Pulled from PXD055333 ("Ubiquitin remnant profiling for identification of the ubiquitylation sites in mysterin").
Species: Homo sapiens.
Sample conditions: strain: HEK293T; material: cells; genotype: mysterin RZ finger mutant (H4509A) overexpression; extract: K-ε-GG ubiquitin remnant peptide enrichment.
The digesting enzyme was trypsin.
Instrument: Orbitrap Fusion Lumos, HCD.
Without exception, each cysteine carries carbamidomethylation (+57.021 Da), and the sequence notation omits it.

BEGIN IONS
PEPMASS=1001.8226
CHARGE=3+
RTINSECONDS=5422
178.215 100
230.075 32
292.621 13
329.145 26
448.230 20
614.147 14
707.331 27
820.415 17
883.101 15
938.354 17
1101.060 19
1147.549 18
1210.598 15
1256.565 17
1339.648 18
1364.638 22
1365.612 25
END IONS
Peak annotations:
b2	230.075
b3	329.145
y3	448.230
y5	707.331
y6	820.415
y11	1364.638
Interpretation: DNVVCLSPK(gg)LAQSLGNMNQICVCIR (prob. 90%)
Modified residues: a diglycine remnant of ubiquitin on K9
Chemical formula: C123H211N39O40S4
Explained intensity: 35%
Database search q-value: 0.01
Taxon: Homo sapiens